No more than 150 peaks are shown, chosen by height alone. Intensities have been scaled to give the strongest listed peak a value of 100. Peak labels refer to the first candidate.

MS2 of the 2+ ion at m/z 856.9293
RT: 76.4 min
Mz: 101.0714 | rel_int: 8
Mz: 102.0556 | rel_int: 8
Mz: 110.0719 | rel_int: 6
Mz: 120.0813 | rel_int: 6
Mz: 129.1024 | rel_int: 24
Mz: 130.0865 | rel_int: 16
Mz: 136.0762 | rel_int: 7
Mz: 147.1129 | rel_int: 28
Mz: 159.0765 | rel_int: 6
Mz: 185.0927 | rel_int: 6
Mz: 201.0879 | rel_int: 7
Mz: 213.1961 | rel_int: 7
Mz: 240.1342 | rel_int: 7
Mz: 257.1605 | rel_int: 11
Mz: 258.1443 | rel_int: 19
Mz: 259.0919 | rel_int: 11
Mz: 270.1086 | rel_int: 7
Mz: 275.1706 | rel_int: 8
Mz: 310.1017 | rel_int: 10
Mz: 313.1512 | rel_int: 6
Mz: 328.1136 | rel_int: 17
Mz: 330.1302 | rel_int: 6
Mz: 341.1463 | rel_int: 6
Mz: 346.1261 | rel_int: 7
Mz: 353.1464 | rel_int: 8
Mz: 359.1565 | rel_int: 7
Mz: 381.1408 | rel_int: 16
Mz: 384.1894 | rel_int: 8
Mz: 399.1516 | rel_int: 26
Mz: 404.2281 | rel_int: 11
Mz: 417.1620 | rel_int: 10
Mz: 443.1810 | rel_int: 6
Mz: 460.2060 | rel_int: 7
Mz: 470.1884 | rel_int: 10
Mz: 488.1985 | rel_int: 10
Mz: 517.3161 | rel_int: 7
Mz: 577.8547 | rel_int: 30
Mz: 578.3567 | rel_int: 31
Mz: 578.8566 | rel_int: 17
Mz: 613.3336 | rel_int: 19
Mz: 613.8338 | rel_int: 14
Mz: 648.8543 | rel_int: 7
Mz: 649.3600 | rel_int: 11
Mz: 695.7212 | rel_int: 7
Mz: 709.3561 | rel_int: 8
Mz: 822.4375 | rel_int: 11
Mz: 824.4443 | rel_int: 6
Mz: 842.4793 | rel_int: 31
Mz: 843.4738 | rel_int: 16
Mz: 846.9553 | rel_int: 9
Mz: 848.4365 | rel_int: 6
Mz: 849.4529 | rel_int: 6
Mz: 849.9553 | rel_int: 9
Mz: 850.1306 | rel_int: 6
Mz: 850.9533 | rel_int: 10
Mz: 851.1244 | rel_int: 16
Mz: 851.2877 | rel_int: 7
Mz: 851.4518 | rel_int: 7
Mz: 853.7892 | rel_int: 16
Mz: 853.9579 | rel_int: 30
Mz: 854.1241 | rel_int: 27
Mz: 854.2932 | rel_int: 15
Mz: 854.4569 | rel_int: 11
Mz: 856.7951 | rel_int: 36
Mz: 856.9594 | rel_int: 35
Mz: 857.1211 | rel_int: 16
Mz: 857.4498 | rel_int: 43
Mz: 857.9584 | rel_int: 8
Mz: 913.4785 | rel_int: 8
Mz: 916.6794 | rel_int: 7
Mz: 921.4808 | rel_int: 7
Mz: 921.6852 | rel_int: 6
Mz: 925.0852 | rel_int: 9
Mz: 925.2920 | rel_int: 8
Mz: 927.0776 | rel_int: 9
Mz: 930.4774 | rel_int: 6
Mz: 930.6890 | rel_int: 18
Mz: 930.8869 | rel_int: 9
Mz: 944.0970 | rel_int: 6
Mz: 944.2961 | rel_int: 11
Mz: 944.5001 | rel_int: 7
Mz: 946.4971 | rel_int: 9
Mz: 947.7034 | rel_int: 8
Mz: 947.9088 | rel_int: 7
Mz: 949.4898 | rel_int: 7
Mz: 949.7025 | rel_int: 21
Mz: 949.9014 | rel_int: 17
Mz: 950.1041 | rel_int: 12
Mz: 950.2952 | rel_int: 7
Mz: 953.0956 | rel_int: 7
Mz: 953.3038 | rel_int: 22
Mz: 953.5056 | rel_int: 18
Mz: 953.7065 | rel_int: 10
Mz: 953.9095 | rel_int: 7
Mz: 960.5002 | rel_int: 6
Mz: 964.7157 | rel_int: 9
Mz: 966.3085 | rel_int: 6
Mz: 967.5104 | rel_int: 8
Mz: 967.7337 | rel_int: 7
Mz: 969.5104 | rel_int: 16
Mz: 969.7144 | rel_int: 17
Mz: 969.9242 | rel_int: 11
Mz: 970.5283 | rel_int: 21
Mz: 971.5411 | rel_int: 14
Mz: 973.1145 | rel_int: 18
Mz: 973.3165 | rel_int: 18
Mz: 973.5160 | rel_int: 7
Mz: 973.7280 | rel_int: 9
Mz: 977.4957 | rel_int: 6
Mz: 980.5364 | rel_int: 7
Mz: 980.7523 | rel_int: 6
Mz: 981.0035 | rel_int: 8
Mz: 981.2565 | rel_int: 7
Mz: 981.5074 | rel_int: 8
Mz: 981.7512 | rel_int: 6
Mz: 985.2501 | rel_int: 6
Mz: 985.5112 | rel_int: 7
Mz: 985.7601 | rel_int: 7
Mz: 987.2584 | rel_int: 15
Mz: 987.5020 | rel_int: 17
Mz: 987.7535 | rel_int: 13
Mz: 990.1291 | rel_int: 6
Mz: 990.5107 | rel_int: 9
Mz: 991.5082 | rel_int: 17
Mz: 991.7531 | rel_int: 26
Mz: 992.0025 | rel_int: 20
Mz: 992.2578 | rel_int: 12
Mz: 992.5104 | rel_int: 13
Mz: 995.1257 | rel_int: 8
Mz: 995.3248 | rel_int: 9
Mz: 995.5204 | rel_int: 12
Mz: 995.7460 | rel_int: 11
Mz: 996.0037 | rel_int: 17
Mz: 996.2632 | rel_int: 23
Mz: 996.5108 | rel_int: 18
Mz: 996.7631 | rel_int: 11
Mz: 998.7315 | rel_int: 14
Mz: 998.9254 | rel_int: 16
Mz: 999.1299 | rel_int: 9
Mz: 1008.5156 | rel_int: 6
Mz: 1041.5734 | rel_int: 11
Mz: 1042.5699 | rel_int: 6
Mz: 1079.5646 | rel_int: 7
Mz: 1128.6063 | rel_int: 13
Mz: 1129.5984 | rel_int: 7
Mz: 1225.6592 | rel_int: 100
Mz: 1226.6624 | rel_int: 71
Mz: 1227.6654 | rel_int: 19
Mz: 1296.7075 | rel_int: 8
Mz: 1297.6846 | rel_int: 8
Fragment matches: 147.1129: y1 +K | 404.2281: y3 +WA | 517.3161: y4 +I | 842.4793: y7 +PVE | 970.5283: y9 +GA | 1041.5734: y10 +A | 1128.6063: y11 +S | 1225.6592: y12 +P | 613.3336: y12 2+ | 1296.7075: y13 +A | 648.8543: y13 2+ | 259.0919: b2 +EE | 346.1261: b3 +S | 417.1620: b4 +A | 488.1985: b5 +A | 129.1024: y1-H2O | 130.0865: y1-NH3 | 953.5056: y9-NH3 | 328.1136: b3-H2O | 399.1516: b4-H2O | 470.1884: b5-H2O | 102.0556: a1 | 460.2060: a5 | 240.1342: int AAP | 313.1512: int PSAG | 359.1565: int ESAA | 384.1894: int PSAGA | 613.8338: y12 2+ iso1 | 649.3600: y13 2+ iso1 | 1042.5699: y10 iso1 | 1226.6624: y12 iso1 | 1227.6654: y12 iso2
Interpretation: EESAAPSAGAPVEIWAK
Reliability: secure
Chemical formula: C76H117N19O26; Calculated monoisotopic mass: 1711.8417 Da; Precursor neutral mass: 1711.844 Da; Residues the ladder does not order: G9-A10, P11-E13, W15-A16

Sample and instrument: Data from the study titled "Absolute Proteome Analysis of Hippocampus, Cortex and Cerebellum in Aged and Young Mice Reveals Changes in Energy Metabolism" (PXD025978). Source organism: Mus musculus. The sample: strain: C57BL/10J; extract: SDS lysate, MED FASP LysC and trypsin digest. Proteins were subjected to digestion with trypsin. Mass spectrometer: Q Exactive HF. Fragmentation method: HCD.